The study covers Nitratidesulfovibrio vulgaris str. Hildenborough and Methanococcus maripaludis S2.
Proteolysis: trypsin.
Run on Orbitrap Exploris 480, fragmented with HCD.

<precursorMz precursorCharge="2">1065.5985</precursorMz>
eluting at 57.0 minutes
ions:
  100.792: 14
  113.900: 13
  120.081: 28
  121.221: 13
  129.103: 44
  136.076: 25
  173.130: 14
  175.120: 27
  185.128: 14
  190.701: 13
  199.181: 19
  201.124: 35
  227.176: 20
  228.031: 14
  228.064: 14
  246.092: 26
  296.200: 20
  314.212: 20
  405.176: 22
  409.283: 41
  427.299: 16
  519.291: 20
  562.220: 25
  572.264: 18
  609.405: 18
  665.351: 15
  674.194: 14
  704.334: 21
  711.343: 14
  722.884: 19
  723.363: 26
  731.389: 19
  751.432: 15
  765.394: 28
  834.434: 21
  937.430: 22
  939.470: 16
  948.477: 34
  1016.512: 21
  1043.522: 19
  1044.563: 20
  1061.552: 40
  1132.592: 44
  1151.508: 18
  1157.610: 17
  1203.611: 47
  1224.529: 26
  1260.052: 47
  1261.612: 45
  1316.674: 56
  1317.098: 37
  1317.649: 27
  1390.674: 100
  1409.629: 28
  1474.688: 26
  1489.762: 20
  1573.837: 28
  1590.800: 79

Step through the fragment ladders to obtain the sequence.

A neutral mass of 2129.182 Da follows from the precursor at m/z 1065.5985 with charge 2+.

Stepping through the y ions from the C-terminus, beginning from water plus a proton (19.018):
y1 175.120: +156.102 = R
y 519.291: +344.171 = an unassigned stretch
y 834.434: +315.143 = an unassigned stretch
y 948.477: +114.043 = N
y 1061.552: +113.075 = L/I
y 1132.592: +71.040 = A
y 1390.674: +258.082 = possibly E + E
y 1489.762: +99.088 = V
y 1590.800: +101.038 = T
Subtracting the last y ion from MH+: 539.39 = an unassigned stretch

Stepping through the b ions from the N-terminus, beginning from a proton (1.007):
b2 227.176: +226.169 = possibly L/I + L/I
b3 314.212: +87.036 = S
b4 427.299: +113.087 = L/I

The complement of y 1590.800 lies 113.10 from b 427.299: L/I

Partial sequence: (226.169 Da)SLLTV(258.082 Da)ALN(315.143 Da)(344.171 Da)R. I and L are not distinguished.

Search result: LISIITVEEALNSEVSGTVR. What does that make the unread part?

226.169 = LI (calculated 226.168)
258.082 = EE (calculated 258.085)
315.143 = SEV (calculated 315.143)
344.171 = SGTV (calculated 344.170)
Peptide mass: 2129.158 Da (calculated).

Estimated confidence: probable
Ions assigned:
175.120	y1
519.291	y5
834.434	y8
948.477	y9
1061.552	y10
1132.592	y11
1390.674	y13
1489.762	y14
1590.800	y15
227.176	b2
314.212	b3
427.299	b4
296.200	b3-H2O
409.283	b4-H2O
199.181	a2